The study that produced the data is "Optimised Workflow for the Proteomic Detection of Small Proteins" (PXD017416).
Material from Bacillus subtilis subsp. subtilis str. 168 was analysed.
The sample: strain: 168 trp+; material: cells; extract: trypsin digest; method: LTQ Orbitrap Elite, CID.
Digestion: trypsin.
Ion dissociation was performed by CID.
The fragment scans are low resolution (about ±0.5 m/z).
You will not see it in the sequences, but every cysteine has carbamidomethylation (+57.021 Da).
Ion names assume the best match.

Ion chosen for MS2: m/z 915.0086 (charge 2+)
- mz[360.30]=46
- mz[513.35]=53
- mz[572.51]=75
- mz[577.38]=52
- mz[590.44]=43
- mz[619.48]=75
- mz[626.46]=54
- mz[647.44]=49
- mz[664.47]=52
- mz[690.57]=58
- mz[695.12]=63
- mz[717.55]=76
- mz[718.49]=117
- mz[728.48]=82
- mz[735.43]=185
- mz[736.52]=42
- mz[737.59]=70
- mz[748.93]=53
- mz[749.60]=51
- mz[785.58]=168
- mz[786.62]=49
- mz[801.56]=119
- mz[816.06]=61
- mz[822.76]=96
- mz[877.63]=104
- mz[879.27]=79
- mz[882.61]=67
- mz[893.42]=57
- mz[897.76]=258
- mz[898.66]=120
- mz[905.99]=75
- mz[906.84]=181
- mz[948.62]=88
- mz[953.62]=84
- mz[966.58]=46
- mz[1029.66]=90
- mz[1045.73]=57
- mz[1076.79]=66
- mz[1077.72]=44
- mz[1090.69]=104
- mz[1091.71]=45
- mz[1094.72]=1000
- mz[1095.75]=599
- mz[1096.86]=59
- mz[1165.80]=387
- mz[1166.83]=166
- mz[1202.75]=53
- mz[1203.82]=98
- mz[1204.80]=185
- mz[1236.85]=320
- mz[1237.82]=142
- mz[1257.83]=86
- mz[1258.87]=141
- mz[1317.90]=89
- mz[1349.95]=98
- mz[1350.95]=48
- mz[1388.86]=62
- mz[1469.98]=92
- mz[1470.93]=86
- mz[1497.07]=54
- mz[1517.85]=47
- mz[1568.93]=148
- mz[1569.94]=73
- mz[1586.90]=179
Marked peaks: 360.30 y4, 572.51 y6, 647.44 b6-NH3, 664.47 b6, 717.55 b7-H2O, 718.49 b7-NH3, 728.48 y7, 735.43 b7, 736.52 b7 isotope, 785.58 y8, 786.62 y8 isotope, 822.76 y16++, 877.63 y17-H2O++, 898.66 y9, 1076.79 y11-H2O, 1094.72 y11, 1095.75 y11 isotope, 1165.80 y12, 1166.83 y12 isotope, 1236.85 y13, 1237.82 y13 isotope, 1257.83 b12, 1349.95 y14, 1350.95 y14 isotope, 1469.98 b14, 1470.93 b14 isotope, 1497.07 y15
Proposed sequence: GQFFLAAPVLGRPDAAAK
Estimated confidence: 0.99
Molecular formula: C85H133N23O22 | Bonds covered: 11 of 17 | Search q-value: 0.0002 | Taxon: Bacillus subtilis | Measured neutral mass: 1828.003 Da | Residues the ladder does not order: G1-Q2, P8-V9, P13-D14, A15-K18